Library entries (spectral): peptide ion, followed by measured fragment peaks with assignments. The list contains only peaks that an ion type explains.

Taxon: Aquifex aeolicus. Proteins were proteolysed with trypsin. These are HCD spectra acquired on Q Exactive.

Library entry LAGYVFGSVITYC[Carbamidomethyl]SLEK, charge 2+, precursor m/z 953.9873
157.13|13% [a2]
185.13|20% [b2]
193.10|13% [internal GY-CO]
201.12|7% [internal SL]
221.09|15% [internal GY]
242.15|39% [b3]
292.13|28% [internal AGY]
320.16|19% [internal GYV]
377.22|51% [a4]
391.20|28% [internal AGYV]
405.21|30% [b4]
504.28|12% [b5]
636.31|24% [y5]
799.37|22% [y6]
900.41|37% [y7]
1013.50|43% [y8]
1112.57|20% [y9]
1199.59|22% [y10]
1256.62|76% [y11]
1403.69|100% [y12]
1502.76|31% [y13]
Certainty: almost certain, 99%